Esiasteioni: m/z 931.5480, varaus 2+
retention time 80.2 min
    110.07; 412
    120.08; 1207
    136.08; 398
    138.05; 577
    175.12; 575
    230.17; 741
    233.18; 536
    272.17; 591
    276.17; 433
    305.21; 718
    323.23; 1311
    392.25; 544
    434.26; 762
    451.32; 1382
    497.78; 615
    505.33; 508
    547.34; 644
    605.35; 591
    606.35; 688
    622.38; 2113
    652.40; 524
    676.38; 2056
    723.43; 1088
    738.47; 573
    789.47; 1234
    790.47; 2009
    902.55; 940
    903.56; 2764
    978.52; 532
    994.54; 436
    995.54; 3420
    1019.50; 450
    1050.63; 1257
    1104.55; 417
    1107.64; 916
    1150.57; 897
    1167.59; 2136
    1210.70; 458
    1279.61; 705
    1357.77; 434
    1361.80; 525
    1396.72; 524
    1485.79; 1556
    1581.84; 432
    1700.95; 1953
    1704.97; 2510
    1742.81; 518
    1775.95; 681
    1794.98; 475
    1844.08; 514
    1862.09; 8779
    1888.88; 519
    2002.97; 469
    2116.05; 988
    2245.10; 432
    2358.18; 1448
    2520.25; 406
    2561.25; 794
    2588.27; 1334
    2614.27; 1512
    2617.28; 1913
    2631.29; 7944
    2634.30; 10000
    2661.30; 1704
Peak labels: y1 451.32, y4 738.47, y10 1210.70, y11 1357.77, b1 392.25, b2 505.33, b3 652.40, precursor 1862.09, immonium F 120.08, whole tag 305.21
Ranked matches:
- [TMTpro]-SLFGGTSGLSSLK[TMTpro] 90%
Modified residues: a TMTpro tag on the N-terminus and a TMTpro tag on K13 | Molecular formula: C71[13C]14H142N16[15N]4O25 | Error: +0.4 ppm | Cleavages seen: 5 of 12 | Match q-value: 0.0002 | From protein: HECT domain E3 ubiquitin protein ligase 4 (Hectd4, A0A8I5ZZM0) | Organism: Rattus norvegicus | Order not shown by the fragments: G4-L9, S10-L12
Another precursor seems to contribute: [TMTpro]-ELELLFGC[Carbamidomethyl]QVEGDAAETPPRPR [z=3] - y1 175.12, y2 272.17, b2 547.34, y5 622.38, b3 676.38, y6 723.43, b4 789.47, b5 902.55, y9 994.54

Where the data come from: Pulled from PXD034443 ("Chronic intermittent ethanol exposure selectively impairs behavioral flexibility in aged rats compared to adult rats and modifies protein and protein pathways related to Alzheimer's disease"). The sample was obtained from Rattus norvegicus. Experimental condition: material: hippocampus; time: aged (70 weeks old at start); tmt mix: ethanol gavage and water gavage rats; fraction: 21. Digestion protease: trypsin. Mass spectrometer used: Q Exactive HF.